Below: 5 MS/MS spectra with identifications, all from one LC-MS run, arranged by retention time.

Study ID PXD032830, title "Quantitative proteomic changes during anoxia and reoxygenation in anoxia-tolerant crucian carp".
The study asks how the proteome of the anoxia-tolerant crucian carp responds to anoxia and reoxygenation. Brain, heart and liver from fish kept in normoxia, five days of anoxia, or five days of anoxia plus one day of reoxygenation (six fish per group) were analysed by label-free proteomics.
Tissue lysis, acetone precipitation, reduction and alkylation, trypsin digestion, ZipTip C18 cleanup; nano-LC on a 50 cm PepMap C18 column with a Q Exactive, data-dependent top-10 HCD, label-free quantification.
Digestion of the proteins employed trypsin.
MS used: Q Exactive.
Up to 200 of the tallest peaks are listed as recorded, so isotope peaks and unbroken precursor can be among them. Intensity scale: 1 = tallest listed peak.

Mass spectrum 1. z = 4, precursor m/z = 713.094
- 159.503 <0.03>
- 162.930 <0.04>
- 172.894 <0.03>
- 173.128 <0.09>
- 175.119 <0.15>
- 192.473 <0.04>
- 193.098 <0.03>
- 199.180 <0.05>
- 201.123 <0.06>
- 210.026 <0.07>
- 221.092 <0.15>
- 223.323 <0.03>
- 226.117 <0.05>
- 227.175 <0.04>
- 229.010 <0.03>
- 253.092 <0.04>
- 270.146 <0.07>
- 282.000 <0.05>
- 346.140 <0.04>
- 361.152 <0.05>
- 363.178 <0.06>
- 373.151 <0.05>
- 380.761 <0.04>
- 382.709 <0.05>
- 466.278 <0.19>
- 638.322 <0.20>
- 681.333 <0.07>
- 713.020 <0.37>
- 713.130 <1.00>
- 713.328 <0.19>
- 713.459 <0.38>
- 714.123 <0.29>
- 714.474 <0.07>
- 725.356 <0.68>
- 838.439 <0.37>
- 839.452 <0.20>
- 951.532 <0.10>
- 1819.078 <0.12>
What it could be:
1. YGSTVLSATDSHDFTQTSILSGDYKR - very likely, 90%
PTMs: none
Formula: C123H189N33O45
Monoisotopic mass: 2848.3515 Da
Share of listed intensity explained: 40%
Peptide ends: one end was not made by the enzyme
Assignments:
m/z 173.128: TV-28 internal
m/z 175.119: y1
m/z 193.098: a2
m/z 199.180: IL-28 internal
m/z 201.123: TV internal
m/z 221.092: b2
m/z 227.175: IL internal
m/z 253.092: HD internal
m/z 363.178: y6^2+
m/z 466.278: y3
m/z 638.322: y5
m/z 725.356: y6
m/z 838.439: y7
m/z 951.532: y8

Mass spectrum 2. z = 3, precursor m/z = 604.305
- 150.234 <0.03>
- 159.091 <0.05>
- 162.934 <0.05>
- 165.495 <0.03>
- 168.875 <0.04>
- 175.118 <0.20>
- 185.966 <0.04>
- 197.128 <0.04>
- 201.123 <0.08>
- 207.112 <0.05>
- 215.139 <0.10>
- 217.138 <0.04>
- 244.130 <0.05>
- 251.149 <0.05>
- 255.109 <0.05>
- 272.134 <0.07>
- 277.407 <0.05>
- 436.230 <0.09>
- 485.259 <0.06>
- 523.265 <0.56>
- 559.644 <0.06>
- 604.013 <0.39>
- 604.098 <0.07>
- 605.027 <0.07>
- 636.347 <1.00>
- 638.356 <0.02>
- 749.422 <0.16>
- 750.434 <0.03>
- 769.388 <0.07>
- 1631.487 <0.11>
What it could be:
1. ELSKEEMNTILSFNR - very likely, 90%
PTMs: none
Formula: C77H127N21O27S
Monoisotopic mass: 1809.8931 Da
Share of listed intensity explained: 61%
Peptide ends: one end was not made by the enzyme
Assignments:
m/z 175.118: y1
m/z 201.123: LS internal
m/z 215.139: a2
m/z 272.134: y2-17
m/z 436.230: y3
m/z 523.265: y4
m/z 636.347: y5
m/z 749.422: y6

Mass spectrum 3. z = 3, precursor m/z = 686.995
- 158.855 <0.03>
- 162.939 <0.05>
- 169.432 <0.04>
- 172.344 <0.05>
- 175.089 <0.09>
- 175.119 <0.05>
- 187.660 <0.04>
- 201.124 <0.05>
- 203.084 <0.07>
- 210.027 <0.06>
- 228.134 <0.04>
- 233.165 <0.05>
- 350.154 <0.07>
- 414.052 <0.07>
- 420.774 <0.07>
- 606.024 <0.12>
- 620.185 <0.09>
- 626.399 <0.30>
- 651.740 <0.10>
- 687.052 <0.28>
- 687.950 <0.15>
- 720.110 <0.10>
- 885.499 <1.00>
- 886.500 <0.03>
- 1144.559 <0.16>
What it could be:
1. AMFLDVTHDNEC[+57.0215]PIQIR - very likely, 90%
PTMs: carbamidomethylation on C12
Formula: C88H139N25O28S2
Monoisotopic mass: 2057.9663 Da
Share of listed intensity explained: 18%
Peptide ends: one end was not made by the enzyme
Assignments:
m/z 175.089: a2
m/z 175.119: y1
m/z 203.084: b2
m/z 350.154: b3
m/z 626.399: y5

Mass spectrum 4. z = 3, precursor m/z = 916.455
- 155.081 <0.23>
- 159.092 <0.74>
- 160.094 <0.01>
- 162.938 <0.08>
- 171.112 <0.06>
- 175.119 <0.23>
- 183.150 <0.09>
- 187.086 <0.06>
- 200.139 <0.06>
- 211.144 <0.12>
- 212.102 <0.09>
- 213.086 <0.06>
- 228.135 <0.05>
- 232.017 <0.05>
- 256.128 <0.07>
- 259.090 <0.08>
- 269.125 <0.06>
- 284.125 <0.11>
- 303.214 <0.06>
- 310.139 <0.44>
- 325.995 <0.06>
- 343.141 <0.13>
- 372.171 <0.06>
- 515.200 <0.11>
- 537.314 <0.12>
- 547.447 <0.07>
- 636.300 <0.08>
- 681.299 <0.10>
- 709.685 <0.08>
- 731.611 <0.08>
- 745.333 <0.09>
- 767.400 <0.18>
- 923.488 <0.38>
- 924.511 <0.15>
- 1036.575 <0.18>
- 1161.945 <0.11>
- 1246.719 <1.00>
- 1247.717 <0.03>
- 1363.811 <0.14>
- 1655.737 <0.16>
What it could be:
1. SSWWTEVQMGPPDPILGVTEAYKR - very likely, 90%
PTMs: none
Formula: C125H187N31O37S
Monoisotopic mass: 2746.3425 Da
Share of listed intensity explained: 69%
Peptide ends: one end was not made by the enzyme
Assignments:
m/z 155.081: GP internal
m/z 159.092: imm. W
m/z 160.094: imm. W iso1
m/z 171.112: LG internal
m/z 175.119: y1
m/z 183.150: PI-28 internal
m/z 200.139: VQ-28 internal
m/z 211.144: PI internal
m/z 213.086: PD internal
m/z 228.135: VQ internal
m/z 303.214: y2
m/z 310.139: PPD internal
m/z 343.141: b3-18
m/z 537.314: y4
m/z 767.400: y6
m/z 923.488: y8
m/z 1036.575: y9
m/z 1246.719: y11
m/z 1247.717: y11 iso1

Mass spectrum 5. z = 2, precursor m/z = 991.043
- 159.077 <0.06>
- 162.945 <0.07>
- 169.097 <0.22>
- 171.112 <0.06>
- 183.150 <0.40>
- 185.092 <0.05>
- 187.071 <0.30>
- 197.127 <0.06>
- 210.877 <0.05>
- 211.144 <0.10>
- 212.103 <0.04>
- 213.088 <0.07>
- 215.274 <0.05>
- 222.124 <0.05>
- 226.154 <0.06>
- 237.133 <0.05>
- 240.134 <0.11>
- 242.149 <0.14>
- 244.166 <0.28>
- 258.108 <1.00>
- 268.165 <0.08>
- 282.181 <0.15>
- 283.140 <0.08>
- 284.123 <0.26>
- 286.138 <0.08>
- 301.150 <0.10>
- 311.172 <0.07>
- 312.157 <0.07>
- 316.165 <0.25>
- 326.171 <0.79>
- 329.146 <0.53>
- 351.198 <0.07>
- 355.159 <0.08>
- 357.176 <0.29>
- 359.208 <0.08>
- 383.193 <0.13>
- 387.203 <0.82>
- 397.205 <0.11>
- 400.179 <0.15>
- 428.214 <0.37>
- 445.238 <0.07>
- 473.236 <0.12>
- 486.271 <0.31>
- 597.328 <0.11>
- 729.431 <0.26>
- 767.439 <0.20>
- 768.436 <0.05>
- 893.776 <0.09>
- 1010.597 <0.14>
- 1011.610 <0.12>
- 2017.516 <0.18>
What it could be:
1. ADAAVAPIDFPIAPAFAVPK - very likely, 90%
PTMs: none
Formula: C95H145N21O25
Monoisotopic mass: 1980.0720 Da
Share of listed intensity explained: 65%
Peptide ends: one end was not made by the enzyme
Assignments:
m/z 159.077: a2
m/z 187.071: b2
m/z 226.154: y2-18
m/z 240.134: APA internal
m/z 242.149: AAV internal
m/z 244.166: y2
m/z 258.108: b3
m/z 268.165: VAP internal
m/z 282.181: API internal
m/z 301.150: a4
m/z 316.165: PAF internal
m/z 326.171: PID internal
m/z 329.146: b4
m/z 357.176: DAAV internal
m/z 387.203: APAF internal
m/z 428.214: b5
m/z 473.236: PIDF internal
m/z 486.271: PAFAV internal
m/z 729.431: y7
m/z 1010.597: y10